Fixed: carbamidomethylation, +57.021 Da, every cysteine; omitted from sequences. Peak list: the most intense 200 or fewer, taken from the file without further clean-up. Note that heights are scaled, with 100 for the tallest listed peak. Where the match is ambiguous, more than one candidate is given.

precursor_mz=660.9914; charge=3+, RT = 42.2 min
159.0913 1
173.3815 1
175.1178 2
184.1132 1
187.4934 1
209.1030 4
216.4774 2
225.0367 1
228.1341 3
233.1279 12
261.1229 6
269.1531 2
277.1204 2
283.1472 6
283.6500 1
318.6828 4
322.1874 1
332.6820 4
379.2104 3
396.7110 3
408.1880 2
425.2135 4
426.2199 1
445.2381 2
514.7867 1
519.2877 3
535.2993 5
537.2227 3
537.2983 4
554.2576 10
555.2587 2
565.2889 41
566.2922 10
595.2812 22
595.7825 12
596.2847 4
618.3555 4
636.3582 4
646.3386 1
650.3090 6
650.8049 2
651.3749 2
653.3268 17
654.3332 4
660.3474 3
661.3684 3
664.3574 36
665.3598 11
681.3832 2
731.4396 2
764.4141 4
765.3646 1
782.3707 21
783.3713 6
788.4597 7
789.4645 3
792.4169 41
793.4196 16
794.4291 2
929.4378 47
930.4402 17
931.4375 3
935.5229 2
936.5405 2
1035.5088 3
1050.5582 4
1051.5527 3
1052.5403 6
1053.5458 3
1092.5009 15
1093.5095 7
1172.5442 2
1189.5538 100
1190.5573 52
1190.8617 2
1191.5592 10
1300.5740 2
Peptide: HALGWVQPYFEVESYR
Assignment confidence: 99%
Runners-up: none close
Mods: none
Elemental formula: C94H129N23O25
Calculated monoisotopic mass: 1979.9530 Da
Precursor error: -0.3 ppm
Explained intensity: 89%
Bonds covered: 13 of 15
Species: Ferrimicrobium acidiphilum
Observed mass: 1979.952 Da
Peak assignments: 175.12 is y1; 425.21 is y3; 554.26 is y4; 653.33 is y5; 782.37 is y6; 929.44 is y7; 1092.50 is y8; 1189.55 is y9; 595.28 is y9²⁺; 209.10 is b2; 322.19 is b3; 379.21 is b4; 565.29 is b5; 283.15 is b5²⁺; 664.36 is b6; 332.68 is b6²⁺; 792.42 is b7; 396.71 is b7²⁺; 445.24 is b8²⁺; 1052.54 is b9; 408.19 is y3-NH3; 650.31 is y10-H2O²⁺; 1035.51 is b9-NH3; 636.36 is a6; 228.13 is VQ internal; 233.13 is PY-CO internal; 261.12 is PY internal; 277.12 is FE internal; 159.09 is W immonium; 283.65 is b5²⁺ isotope; 426.22 is y3 isotope; 555.26 is y4 isotope; 566.29 is b5 isotope; 595.78 is y9²⁺ isotope; 596.28 is y9²⁺ 2nd isotope; 650.80 is y10-H2O²⁺ isotope; 654.33 is y5 isotope; 665.36 is b6 isotope; 783.37 is y6 isotope; 793.42 is b7 isotope; 794.43 is b7 2nd isotope; 930.44 is y7 isotope; 931.44 is y7 2nd isotope; 1053.55 is b9 isotope; 1093.51 is y8 isotope; 1190.56 is y9 isotope; 1191.56 is y9 2nd isotope

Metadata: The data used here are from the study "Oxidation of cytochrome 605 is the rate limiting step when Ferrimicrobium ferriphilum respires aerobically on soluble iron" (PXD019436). Material from Ferrimicrobium acidiphilum DSM 19497 was analysed. Enzymatic digestion was performed using trypsin. The instrument was Orbitrap Fusion, and the fragmentation method was HCD.